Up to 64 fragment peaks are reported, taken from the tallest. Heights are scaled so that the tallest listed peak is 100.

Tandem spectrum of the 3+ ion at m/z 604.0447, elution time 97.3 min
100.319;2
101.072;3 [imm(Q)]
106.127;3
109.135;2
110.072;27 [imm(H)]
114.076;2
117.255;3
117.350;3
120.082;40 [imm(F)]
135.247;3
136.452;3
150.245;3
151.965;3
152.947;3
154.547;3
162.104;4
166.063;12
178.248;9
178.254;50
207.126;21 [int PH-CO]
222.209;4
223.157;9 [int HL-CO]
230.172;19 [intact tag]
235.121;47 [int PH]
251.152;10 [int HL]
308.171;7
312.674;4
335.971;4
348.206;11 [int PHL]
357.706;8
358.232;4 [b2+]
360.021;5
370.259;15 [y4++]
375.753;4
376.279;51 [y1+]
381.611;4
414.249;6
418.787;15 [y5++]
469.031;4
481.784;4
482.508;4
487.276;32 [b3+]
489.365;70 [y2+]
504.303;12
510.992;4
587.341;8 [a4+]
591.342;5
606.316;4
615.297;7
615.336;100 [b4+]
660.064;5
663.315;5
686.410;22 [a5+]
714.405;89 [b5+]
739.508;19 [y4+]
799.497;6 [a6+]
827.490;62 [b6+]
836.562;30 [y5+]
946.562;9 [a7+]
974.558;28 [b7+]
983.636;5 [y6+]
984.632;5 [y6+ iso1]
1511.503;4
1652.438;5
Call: [TMT6plex]-GAEQVLFPHLIK[TMT6plex] (confidence 99%)
Error: +11.3 ppm; Backbone bonds with an ion: 9 of 11; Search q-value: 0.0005; Protein match: Tryptophanase (tnaA, B8FU74); Protein's organism: Desulfitobacterium hafniense; Neutral mass: 1809.112 Da

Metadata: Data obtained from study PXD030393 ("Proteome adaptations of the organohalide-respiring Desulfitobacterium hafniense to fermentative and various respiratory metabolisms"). In terms of species, the sample is from Desulfitobacterium hafniense DCB-2. Experimental condition: strain: DCB-2; material: cells; extract: OFF-Gel peptide fraction; fraction: 09. Proteins were proteolysed with trypsin. The mass spectrometer used was Orbitrap Fusion Lumos, with HCD as the fragmentation method.